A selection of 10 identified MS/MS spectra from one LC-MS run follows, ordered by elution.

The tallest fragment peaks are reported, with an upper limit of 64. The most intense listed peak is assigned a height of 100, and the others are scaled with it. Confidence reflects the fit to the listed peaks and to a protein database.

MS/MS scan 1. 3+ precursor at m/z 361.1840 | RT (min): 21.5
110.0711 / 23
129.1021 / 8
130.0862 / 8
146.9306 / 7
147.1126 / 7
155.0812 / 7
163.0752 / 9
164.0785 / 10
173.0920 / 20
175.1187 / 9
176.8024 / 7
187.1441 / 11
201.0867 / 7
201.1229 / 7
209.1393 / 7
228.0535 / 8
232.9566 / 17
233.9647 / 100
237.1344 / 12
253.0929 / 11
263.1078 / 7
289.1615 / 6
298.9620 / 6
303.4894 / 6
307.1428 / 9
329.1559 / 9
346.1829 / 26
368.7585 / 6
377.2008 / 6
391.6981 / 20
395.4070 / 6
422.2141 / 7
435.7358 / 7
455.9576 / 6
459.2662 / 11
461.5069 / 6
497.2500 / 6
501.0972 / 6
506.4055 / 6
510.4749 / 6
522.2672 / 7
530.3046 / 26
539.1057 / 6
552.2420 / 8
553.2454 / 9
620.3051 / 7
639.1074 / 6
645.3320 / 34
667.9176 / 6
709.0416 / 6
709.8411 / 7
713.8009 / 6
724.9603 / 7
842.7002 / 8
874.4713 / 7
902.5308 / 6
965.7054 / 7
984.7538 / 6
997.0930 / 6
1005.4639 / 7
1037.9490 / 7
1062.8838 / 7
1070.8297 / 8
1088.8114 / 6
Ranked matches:
1. AEVHDAIGNR: 0.99
Chemical formula: C44H72N16O16 | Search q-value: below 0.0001
What each peak is: 110.0711 [immonium H], 173.0920 [a(2)], 175.1187 [y(1)], 201.0867 [b(2)], 289.1615 [y(2)], 329.1559 [y(3)-NH3], 346.1829 [y(3)], 391.6981 [y(7)^2], 459.2662 [y(4)], 530.3046 [y(5)], 552.2420 [b(5)], 645.3320 [y(6)]

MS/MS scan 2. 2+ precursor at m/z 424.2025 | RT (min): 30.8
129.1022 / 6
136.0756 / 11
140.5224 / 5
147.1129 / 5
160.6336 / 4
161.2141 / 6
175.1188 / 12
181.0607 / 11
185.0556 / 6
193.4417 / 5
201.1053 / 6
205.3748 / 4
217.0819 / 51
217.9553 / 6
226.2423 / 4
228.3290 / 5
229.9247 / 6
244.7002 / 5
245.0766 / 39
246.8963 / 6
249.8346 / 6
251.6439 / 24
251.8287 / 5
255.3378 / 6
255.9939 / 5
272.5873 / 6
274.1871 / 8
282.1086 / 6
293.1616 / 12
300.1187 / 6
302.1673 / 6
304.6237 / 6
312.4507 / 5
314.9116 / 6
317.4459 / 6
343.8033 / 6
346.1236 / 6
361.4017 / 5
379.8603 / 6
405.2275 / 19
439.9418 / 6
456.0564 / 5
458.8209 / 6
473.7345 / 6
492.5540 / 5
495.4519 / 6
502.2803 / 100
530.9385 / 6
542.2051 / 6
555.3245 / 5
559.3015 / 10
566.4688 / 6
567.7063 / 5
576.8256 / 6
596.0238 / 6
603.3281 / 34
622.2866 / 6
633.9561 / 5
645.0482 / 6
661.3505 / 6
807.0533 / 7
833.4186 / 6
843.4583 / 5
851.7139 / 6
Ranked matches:
1. DETPMVR: 0.98
Chemical formula: C34H58N10O13S | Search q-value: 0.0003
What each peak is: 175.1188 [y(1)], 217.0819 [a(2)], 245.0766 [b(2)], 251.6439 [y(4)^2], 274.1871 [y(2)], 293.1616 [y(5)-H2O^2], 302.1673 [y(5)^2], 346.1236 [b(3)], 405.2275 [y(3)], 502.2803 [y(4)], 603.3281 [y(5)]

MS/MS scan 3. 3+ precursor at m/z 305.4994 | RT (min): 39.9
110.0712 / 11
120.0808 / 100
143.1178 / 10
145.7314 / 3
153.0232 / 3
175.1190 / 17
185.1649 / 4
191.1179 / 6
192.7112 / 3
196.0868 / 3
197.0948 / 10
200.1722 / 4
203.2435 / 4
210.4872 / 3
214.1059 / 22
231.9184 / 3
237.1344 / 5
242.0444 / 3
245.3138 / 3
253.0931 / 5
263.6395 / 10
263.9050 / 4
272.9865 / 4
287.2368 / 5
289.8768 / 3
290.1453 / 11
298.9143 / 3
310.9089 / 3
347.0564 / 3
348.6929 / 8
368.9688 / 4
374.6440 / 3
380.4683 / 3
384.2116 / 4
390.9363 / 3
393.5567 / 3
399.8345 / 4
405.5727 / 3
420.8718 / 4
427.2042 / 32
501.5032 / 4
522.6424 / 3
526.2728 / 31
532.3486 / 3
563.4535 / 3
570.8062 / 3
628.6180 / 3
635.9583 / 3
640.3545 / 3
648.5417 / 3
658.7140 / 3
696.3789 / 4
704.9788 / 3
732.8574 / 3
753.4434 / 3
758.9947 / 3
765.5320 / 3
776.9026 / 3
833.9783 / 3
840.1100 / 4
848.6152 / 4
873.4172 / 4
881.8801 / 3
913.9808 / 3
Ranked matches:
1. FAGLVHDR: 0.99
Chemical formula: C41H63N13O11 | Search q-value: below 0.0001
What each peak is: 110.0712 [immonium H], 120.0808 [immonium F], 175.1190 [y(1)], 191.1179 [a(2)], 214.1059 [y(3)^2], 237.1344 [int(VH)], 253.0931 [int(HD)], 263.6395 [y(4)^2], 290.1453 [y(2)], 348.6929 [y(6)^2], 384.2116 [y(7)^2], 427.2042 [y(3)], 526.2728 [y(4)], 696.3789 [y(6)]

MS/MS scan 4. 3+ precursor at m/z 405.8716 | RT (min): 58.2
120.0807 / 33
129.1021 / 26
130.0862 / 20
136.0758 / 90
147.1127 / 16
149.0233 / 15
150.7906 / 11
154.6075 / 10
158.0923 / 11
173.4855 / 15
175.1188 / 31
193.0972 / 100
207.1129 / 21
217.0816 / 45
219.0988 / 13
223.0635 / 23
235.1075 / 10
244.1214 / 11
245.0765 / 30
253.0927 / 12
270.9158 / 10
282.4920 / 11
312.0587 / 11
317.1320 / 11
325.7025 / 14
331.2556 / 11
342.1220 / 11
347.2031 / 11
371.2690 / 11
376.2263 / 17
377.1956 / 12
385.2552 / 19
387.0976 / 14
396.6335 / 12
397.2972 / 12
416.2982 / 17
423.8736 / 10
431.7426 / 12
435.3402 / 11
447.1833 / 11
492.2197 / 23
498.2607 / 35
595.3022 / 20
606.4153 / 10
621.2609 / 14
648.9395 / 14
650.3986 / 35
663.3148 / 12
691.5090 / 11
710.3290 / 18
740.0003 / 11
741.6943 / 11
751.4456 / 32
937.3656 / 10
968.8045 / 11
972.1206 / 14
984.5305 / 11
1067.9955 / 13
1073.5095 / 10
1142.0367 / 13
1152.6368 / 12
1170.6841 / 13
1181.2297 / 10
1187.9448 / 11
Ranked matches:
1. GYDETSFLKR: 0.99
Chemical formula: C54H82N14O18 | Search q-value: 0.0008
What each peak is: 120.0807 [immonium F], 136.0758 [immonium Y], 158.0923 [y(1)-NH3], 175.1188 [y(1)], 193.0972 [a(2)], 325.7025 [y(5)^2], 376.2263 [y(6)^2], 416.2982 [y(3)], 431.7426 [y(7)-H2O^2], 498.2607 [y(8)^2], 650.3986 [y(5)], 751.4456 [y(6)]

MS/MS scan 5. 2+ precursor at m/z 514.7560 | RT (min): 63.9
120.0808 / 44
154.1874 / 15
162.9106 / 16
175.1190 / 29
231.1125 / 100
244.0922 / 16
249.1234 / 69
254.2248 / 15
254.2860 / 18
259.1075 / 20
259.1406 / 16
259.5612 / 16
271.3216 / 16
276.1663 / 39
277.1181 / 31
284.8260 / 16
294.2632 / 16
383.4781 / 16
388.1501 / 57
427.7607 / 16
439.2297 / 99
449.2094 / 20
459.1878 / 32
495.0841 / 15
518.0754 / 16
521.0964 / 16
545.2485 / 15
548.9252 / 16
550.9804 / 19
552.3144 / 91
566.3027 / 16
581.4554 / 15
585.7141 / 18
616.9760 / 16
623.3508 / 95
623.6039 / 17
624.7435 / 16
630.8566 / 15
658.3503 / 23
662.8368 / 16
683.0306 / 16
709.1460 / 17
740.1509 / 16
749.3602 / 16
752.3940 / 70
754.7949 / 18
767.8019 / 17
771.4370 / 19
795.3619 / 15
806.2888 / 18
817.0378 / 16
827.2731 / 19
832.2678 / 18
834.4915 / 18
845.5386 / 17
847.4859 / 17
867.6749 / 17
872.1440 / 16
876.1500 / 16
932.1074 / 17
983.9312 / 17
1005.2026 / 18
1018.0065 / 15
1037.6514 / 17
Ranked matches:
1. EFEALYTR: 0.99
Chemical formula: C47H69N11O15 | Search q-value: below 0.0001
What each peak is: 120.0808 [immonium F], 175.1190 [y(1)], 249.1234 [a(2)], 259.1075 [b(2)-H2O], 259.1406 [y(2)-NH3], 276.1663 [y(2)], 277.1181 [b(2)], 388.1501 [b(3)-H2O], 439.2297 [y(3)], 459.1878 [b(4)-H2O], 552.3144 [y(4)], 623.3508 [y(5)], 752.3940 [y(6)]

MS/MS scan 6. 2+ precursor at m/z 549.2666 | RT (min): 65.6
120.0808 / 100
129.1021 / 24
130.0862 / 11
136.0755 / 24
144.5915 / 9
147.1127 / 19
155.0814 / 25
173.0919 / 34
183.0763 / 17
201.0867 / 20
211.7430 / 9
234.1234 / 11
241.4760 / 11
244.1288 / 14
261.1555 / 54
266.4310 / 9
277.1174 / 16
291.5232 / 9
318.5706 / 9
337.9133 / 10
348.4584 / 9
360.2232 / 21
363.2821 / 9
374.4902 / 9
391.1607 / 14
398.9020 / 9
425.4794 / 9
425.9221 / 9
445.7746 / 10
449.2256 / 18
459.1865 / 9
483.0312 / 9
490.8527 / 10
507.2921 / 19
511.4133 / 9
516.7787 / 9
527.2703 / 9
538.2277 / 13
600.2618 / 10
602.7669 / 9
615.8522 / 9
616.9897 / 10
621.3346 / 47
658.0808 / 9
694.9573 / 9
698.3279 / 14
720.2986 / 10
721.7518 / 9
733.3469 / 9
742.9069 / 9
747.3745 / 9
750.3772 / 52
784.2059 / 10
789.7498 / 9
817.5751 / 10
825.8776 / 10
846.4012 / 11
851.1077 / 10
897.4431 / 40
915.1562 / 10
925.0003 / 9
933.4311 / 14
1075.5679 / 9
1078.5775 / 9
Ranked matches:
1. EAFENFVNK: 0.99
Chemical formula: C50H72N12O16 | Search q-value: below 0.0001
What each peak is: 120.0808 [immonium F], 129.1021 [y(1)-H2O], 130.0862 [y(1)-NH3], 147.1127 [y(1)], 173.0919 [a(2)], 183.0763 [b(2)-H2O], 201.0867 [b(2)], 244.1288 [y(2)-NH3], 261.1555 [y(2)], 277.1174 [int(FE)], 360.2232 [y(3)], 391.1607 [int(FEN)], 449.2256 [y(7)^2], 459.1865 [b(4)-H2O], 507.2921 [y(4)], 538.2277 [int(FENF)], 621.3346 [y(5)], 720.2986 [b(6)-H2O], 733.3469 [y(6)-NH3], 750.3772 [y(6)], 897.4431 [y(7)]

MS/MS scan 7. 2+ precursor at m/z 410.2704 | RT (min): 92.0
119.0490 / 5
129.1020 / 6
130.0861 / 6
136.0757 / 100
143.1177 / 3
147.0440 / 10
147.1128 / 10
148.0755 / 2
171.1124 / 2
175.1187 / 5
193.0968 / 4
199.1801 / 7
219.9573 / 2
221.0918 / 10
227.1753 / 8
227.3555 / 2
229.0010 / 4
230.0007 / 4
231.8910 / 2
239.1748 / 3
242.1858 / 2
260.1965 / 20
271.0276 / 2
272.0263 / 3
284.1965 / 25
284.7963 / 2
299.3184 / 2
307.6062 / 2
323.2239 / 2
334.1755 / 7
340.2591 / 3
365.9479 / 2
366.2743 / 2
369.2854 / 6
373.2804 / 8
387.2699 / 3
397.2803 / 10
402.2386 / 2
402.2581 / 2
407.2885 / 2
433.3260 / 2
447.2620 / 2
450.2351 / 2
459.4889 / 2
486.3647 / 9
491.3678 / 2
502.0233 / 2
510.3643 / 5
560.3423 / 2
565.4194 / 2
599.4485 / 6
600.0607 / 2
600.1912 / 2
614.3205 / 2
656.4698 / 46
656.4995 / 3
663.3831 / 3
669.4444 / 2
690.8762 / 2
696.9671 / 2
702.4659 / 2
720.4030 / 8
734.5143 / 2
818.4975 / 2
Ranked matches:
1. YGLLILK: 0.99
Chemical formula: C41H70N8O9 | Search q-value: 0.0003
What each peak is: 129.1020 [y(1)-H2O], 130.0861 [y(1)-NH3], 136.0757 [immonium Y], 143.1177 [int(GL-CO)], 147.1128 [y(1)], 171.1124 [int(GL)], 193.0968 [a(2)], 199.1801 [int(LL-CO)], 221.0918 [b(2)], 227.1753 [int(LL)], 242.1858 [y(2)-H2O], 260.1965 [y(2)], 284.1965 [int(GLL)], 334.1755 [b(3)], 340.2591 [int(LLI)], 373.2804 [y(3)], 397.2803 [int(GLLI)], 447.2620 [b(4)], 486.3647 [y(4)], 560.3423 [b(5)], 599.4485 [y(5)], 656.4698 [y(6)]

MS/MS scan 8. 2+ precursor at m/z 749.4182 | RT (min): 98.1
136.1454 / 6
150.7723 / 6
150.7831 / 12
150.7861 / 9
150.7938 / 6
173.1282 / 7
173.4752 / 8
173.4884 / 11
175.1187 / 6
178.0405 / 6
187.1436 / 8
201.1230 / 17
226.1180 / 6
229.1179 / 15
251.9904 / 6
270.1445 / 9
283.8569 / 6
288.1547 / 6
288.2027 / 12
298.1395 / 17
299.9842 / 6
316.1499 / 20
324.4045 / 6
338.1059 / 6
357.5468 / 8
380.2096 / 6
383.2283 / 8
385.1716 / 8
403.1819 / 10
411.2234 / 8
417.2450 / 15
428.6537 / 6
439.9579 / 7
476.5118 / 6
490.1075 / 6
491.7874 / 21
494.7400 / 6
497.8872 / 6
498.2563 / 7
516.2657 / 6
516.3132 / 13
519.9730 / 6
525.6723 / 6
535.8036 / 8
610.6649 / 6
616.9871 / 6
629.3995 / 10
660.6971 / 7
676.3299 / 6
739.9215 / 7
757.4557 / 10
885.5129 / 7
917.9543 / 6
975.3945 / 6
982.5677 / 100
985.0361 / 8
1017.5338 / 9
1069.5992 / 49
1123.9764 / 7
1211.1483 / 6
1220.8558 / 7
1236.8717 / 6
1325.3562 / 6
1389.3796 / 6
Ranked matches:
1. LDSLSPQQLVELR: 0.99
Chemical formula: C65H112N18O22 | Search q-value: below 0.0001
What each peak is: 175.1187 [y(1)], 201.1230 [a(2)], 226.1180 [int(PQ)], 229.1179 [b(2)], 288.1547 [a(3)], 288.2027 [y(2)], 298.1395 [b(3)-H2O], 316.1499 [b(3)], 403.1819 [int(DSLS)], 411.2234 [b(4)-H2O], 417.2450 [y(3)], 491.7874 [y(8)^2], 498.2563 [b(5)-H2O], 516.2657 [b(5)], 516.3132 [y(4)], 629.3995 [y(5)], 757.4557 [y(6)], 885.5129 [y(7)], 982.5677 [y(8)], 1069.5992 [y(9)]

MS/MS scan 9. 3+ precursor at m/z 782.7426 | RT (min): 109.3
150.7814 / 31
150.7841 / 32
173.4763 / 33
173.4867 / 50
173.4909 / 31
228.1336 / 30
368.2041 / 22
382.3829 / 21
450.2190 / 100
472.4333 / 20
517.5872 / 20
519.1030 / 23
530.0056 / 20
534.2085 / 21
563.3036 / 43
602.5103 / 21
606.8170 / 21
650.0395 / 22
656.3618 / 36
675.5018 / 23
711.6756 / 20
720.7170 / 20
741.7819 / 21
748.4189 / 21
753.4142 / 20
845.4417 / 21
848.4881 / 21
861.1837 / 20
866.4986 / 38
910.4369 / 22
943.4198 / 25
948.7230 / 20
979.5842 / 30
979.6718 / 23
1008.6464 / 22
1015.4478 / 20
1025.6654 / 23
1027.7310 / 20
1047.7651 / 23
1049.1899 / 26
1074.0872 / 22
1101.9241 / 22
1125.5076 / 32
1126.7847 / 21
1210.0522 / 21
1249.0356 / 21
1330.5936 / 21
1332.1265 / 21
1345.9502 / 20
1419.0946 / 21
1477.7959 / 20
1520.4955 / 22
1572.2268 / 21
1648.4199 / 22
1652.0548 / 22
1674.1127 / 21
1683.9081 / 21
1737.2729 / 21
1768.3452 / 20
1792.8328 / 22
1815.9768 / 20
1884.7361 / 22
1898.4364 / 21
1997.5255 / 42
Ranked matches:
1. QVLLDSPILLESEM[Oxidation]QAISTDK: 0.90
Chemical formula: C101H172N24O37S | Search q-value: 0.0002
What each peak is: 228.1336 [b(2)], 450.2190 [y(4)], 563.3036 [y(5)], 656.3618 [b(6)], 753.4142 [b(7)], 845.4417 [y(8)-CH4SO], 848.4881 [b(8)-H2O], 866.4986 [b(8)], 979.5842 [b(9)], 1125.5076 [y(10)]

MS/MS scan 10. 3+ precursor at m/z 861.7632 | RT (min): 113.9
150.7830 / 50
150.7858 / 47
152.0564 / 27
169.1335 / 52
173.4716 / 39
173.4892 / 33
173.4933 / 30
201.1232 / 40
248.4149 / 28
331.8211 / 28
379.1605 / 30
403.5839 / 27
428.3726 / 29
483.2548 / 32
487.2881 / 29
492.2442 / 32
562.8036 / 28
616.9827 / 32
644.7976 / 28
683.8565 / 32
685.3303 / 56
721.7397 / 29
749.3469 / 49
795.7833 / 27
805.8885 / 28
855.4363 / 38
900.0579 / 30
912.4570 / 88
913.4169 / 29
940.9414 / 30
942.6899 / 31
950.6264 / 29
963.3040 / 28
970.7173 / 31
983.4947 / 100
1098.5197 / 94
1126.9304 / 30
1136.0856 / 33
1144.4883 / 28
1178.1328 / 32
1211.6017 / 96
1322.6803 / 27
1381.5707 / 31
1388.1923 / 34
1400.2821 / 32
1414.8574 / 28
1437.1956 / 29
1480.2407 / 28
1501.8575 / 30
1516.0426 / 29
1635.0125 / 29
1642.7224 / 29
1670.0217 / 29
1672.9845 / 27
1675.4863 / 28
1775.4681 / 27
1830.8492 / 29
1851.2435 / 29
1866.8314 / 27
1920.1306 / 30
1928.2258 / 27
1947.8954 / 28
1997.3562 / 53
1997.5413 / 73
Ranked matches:
1. TYNLQEIGEAGPVIDAGGIFEYAR: 0.90
Chemical formula: C116H175N29O38 | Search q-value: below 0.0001
What each peak is: 379.1605 [b(3)], 492.2442 [b(4)], 685.3303 [y(5)], 749.3469 [b(6)], 855.4363 [y(7)], 912.4570 [y(8)], 983.4947 [y(9)], 1098.5197 [y(10)], 1211.6017 [y(11)]

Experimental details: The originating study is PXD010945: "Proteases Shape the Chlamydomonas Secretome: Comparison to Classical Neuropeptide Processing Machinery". The material is from Chlamydomonas reinhardtii. The sample: material: soluble secretome of mating gametes; extract: SDS-PAGE gel slice, tryptic digest. enzyme=trypsin. The instrument used was Orbitrap Fusion.